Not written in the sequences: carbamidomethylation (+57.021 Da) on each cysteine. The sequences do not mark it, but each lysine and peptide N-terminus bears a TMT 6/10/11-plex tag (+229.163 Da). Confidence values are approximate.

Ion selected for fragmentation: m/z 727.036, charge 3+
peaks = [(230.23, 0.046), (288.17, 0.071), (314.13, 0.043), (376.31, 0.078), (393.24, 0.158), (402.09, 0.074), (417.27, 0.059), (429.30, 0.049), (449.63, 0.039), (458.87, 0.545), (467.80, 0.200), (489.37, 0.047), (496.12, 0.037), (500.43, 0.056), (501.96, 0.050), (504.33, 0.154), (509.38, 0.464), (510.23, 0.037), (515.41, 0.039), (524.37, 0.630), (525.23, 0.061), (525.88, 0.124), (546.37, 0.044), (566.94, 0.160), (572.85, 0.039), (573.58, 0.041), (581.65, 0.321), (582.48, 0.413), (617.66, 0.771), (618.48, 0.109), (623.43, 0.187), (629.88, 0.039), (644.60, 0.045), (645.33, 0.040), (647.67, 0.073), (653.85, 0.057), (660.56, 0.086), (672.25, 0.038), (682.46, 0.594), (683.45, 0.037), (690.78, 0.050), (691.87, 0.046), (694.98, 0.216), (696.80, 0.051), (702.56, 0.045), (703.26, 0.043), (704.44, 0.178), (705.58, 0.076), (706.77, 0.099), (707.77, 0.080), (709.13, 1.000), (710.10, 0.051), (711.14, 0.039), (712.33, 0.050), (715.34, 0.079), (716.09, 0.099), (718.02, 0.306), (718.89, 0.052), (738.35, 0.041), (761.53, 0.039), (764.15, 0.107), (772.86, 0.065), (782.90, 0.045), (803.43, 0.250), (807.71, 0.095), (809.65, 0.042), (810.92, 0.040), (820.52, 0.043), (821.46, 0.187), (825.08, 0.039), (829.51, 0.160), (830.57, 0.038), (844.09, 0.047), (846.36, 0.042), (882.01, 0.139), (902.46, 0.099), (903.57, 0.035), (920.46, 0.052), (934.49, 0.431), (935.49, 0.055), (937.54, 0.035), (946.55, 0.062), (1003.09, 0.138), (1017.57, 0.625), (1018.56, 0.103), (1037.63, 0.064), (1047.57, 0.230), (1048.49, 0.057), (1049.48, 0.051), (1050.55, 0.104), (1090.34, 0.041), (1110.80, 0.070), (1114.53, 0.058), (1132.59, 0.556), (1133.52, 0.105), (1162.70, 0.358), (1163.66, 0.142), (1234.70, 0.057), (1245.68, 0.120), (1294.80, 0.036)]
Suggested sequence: GSGDTSSLIDPDTSLSELR [0.99]
Formula: C87[13C]4H152N23[15N]O37
Matched intensity: 46%
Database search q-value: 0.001
Protein's organism: Homo sapiens
Order taken from the database: G1-D4, T5-S7, D12-T13, S14-L15
Peaks accounted for: 288.17: y2, 417.27: y3, 467.80: b8^2, 504.33: y4, 509.38: y9^2, 524.37: b9^2, 546.37: b4, 566.94: y10^2, 581.65: b10^2, 623.43: y11^2, 704.44: y6, 705.58: y6 iso1, 738.35: b13^2, 803.43: b7-18, 821.46: b7, 829.51: b15-18^2, 882.01: b16^2, 902.46: y8-18, 920.46: y8, 934.49: b8, 935.49: b8 iso1, 1003.09: b18^2, 1017.57: y9, 1018.56: y9 iso1, 1047.57: b9, 1048.49: b9 iso1, 1132.59: y10, 1133.52: y10 iso1, 1162.70: b10, 1163.66: b10 iso1, 1245.68: y11

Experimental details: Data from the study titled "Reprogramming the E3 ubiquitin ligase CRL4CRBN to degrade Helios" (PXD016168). Sampled organism(s): Homo sapiens. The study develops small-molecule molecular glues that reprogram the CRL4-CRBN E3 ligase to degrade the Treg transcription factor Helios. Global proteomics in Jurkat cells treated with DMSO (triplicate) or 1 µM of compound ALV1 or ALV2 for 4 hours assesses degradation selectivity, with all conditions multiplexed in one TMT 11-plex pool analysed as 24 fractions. Recorded for this sample: run type: fraction series; strain: Jurkat; material: cells; health: T-cell acute lymphoblastic leukemia cell line; time: 4 hours; tmt channels: vehicle (DMSO) x3, ALV1 1 µM, ALV2 1 µM; fraction: 22. Peptides were generated by digestion with trypsin. Spectra were acquired by CID fragmentation; the instrument was Orbitrap Fusion Lumos. MS2 resolution: low (0.5 m/z tolerance).